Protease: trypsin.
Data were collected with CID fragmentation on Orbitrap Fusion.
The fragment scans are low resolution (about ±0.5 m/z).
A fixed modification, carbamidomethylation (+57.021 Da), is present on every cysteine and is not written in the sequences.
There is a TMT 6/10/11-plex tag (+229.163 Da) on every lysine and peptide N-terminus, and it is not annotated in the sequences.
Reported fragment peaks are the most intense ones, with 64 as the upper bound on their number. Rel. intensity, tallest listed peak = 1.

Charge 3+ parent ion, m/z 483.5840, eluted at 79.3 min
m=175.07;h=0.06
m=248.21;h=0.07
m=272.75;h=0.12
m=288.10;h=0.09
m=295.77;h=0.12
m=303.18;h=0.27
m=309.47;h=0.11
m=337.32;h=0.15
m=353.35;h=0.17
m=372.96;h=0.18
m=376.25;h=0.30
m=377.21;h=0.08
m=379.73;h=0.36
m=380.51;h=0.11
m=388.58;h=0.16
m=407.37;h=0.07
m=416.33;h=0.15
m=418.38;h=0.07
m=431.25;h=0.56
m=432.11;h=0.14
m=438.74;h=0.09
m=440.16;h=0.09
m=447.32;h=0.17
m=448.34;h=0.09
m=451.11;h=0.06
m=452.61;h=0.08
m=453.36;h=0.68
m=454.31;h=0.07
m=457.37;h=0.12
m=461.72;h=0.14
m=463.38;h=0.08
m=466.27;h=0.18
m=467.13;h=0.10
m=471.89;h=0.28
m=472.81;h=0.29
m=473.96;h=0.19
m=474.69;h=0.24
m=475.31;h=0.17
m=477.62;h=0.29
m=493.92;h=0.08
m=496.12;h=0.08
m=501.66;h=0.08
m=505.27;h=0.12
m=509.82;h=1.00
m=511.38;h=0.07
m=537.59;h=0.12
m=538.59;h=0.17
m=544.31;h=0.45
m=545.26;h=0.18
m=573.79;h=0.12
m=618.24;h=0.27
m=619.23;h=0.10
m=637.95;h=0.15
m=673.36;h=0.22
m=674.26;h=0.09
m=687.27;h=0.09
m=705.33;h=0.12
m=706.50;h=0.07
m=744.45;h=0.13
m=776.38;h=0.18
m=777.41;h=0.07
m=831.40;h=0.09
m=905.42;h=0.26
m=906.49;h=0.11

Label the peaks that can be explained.
175.07 [y1]; 303.18 [y2]; 431.25 [y3]; 544.31 [y4]; 272.75 [y4++]; 673.36 [y5]; 337.32 [y5++]; 744.45 [y6]; 372.96 [y6++]; 831.40 [y7]; 416.33 [y7++]; 472.81 [y8++]; 505.27 [b2]; 618.24 [b3]; 705.33 [b4]; 776.38 [b5]; 905.42 [b6]; 453.36 [b6++]; 509.82 [b7++]; 573.79 [b8++]; 637.95 [b9++]; 407.37 [y7-H2O++]; 379.73 [b5-H2O++]; 477.62 [precursor-H2O+++]; 432.11 [y3 13C]; 545.26 [y4 13C]; 619.23 [b3 13C]; 674.26 [y5 13C]; 706.50 [b4 13C]; 777.41 [b5 13C]; 906.49 [b6 13C]

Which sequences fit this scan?
CDISAEIQQR, 0.99

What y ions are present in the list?
y1, y2, y3, y4, y5, y6, y7 and y8.